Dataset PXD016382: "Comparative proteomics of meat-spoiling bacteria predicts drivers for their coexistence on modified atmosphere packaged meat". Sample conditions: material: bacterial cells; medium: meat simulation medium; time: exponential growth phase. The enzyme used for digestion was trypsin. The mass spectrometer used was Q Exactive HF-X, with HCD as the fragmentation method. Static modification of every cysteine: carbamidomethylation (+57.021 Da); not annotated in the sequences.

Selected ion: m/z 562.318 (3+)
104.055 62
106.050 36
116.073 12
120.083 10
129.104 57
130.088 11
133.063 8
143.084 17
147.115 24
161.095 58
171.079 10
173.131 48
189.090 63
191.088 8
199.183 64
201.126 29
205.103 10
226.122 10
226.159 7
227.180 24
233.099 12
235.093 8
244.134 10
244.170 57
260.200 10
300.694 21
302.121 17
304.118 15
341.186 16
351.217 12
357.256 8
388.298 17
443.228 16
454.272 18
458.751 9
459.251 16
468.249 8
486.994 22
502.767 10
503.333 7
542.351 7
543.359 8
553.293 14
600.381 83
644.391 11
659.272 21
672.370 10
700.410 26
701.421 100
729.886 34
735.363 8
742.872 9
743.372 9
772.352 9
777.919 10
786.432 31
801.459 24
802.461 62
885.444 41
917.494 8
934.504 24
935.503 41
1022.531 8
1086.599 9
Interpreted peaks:
- 147.12: y(1) +K
- 260.20: y(2) +L
- 388.30: y(3) +K
- 503.33: y(4) +D
- 600.38: y(5) +P
- 300.69: y(5) 2+
- 701.42: y(6) +T
- 351.22: y(6) 2+
- 1086.60: y(10)
- 672.37: y(12) 2+ +KE
- 729.89: y(13) 2+ +D
- 786.43: y(14) 2+ +L
- 227.18: b(2) +IL
- 885.44: b(8)
- 443.23: b(8) 2+
- 129.10: y(1)-H2O
- 130.09: y(1)-NH3
- 777.92: y(14)-NH3 2+
- 199.18: a(2)
- 341.19: int. PDK
- 454.27: int. PDKL
Call: ILDKEGNDVTPDKLK (prob. 0.99)
Chemical formula: C73H125N19O26 | Explained intensity: 41% | Bonds covered: 11 of 14 | Neutral mass: 1683.932 Da